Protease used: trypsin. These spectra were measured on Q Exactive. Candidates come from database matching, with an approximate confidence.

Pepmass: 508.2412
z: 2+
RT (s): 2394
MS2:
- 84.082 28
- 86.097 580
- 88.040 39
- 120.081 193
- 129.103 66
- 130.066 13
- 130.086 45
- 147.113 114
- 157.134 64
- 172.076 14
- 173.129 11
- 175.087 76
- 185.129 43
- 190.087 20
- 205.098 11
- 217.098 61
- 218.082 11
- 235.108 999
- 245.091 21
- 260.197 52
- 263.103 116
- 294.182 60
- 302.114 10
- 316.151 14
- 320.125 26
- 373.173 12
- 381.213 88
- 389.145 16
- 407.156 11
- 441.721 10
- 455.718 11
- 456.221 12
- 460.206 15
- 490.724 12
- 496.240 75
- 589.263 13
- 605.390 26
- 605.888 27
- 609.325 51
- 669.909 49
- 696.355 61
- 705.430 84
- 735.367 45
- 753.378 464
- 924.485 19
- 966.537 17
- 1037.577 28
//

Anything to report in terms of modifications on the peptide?
No.

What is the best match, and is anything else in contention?
1. DFGSIDSFK - 99%

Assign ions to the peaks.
{"147.113": "y1", "294.182": "y2", "381.213": "y3", "496.240": "y4", "609.325": "y5", "696.355": "y6", "753.378": "y7", "263.103": "b2", "320.125": "b3", "407.156": "b4", "129.103": "y1-H2O", "130.086": "y1-NH3", "735.367": "y7-H2O", "441.721": "y8-H2O++", "245.091": "b2-H2O", "302.114": "b3-H2O", "389.145": "b4-H2O", "88.040": "a1", "235.108": "a2", "205.098": "internal FG", "316.151": "internal SID", "373.173": "internal GSID", "84.082": "imm(K-NH3)", "86.097": "imm(L/I)", "120.081": "imm(F)"}